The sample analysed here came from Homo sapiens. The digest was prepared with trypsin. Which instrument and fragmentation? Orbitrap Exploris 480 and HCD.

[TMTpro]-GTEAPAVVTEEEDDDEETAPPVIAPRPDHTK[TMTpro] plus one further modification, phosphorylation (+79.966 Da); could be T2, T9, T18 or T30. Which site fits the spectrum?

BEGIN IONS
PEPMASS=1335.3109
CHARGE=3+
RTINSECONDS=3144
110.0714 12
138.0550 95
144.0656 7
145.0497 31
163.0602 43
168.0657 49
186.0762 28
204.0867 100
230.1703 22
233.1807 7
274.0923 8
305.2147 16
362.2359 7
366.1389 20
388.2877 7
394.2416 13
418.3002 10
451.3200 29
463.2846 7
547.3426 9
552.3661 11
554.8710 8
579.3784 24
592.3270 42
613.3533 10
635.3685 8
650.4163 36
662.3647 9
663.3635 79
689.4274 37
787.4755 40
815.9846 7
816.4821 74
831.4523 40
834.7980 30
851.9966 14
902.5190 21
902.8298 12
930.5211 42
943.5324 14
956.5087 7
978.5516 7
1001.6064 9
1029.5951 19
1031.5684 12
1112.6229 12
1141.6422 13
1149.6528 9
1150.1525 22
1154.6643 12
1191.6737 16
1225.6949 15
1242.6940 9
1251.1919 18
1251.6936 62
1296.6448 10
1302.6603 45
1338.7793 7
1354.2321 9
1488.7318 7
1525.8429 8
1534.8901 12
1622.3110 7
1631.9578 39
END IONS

T9 fits b3 at 592.3270, b4 at 663.3635 and b7 at 930.5211; the alternative, T2, fails to. A modification at T9 accounts for y14++ at 902.5190 and y16++ at 1031.5684, whereas one at T18 does not. Placement on T9 fits y3 at 689.4274, y12++ at 816.4821 and y12 at 1631.9578; placement on T30 does not. T9 is the site: [TMTpro]-GTEAPAVVT[Phospho]EEEDDDEETAPPVIAPRPDHTK[TMTpro].

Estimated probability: 0.98
What each peak is: 451.3200 is y1, 552.3661 is y2, 689.4274 is y3, 1154.6643 is y7, 1225.6949 is y8, 613.3533 is y8++, 1338.7793 is y9, 1534.8901 is y11, 1631.9578 is y12, 816.4821 is y12++, 851.9966 is y13++, 902.5190 is y14++, 1031.5684 is y16++, 362.2359 is b1, 463.2846 is b2, 592.3270 is b3, 663.3635 is b4, 831.4523 is b6, 930.5211 is b7, 1029.5951 is b8, 1488.7318 is y24-H3PO4++, 1622.3110 is y27-H3PO4++, 1112.6229 is b9-H3PO4, 635.3685 is a4, 1302.6603 is parent-H3PO4+++, 110.0714 is imm. H, 305.2147 is cleaved tag